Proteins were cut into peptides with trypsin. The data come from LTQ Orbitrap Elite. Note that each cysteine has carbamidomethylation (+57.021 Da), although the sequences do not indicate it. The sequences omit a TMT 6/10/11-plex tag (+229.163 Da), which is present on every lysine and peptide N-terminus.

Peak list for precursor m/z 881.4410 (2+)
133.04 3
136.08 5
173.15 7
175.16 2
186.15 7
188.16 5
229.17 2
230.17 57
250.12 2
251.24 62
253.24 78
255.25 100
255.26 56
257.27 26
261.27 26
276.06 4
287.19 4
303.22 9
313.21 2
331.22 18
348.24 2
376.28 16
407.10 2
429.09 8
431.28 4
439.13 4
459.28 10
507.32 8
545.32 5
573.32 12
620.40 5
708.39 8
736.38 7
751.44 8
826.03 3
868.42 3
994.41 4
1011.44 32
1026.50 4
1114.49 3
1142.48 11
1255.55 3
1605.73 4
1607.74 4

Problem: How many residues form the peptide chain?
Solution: Residue count: 10.

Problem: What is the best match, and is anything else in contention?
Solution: TQNYCDMLMK
Probability: 99%
Close rivals: none found

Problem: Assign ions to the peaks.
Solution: immonium C(cam) 133.04 | immonium Y 136.08 | intact tag 230.17 | a1+ 303.22 | b1+ 331.22 | y1+ 376.28 | internal-CDM 407.10 | a2+ 431.28 | internal-YCD 439.13 | b2+ 459.28 | y2+ 507.32 | a3+ 545.32 | b3+ 573.32 | y3+ 620.40 | a4+ 708.39 | b4+ 736.38 | y4+ 751.44 | b6-NH3+ 994.41 | b6+ 1011.44 | y6+ 1026.50 | a7+ 1114.49 | b7+ 1142.48

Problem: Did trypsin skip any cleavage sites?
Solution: Count: 0.

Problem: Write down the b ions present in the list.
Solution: b1, b2, b3, b4, b6 and b7.

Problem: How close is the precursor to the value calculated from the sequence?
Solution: Error in ppm: +0.5 (calculated m/z 881.4405).

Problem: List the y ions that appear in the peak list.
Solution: y1, y2, y3, y4 and y6.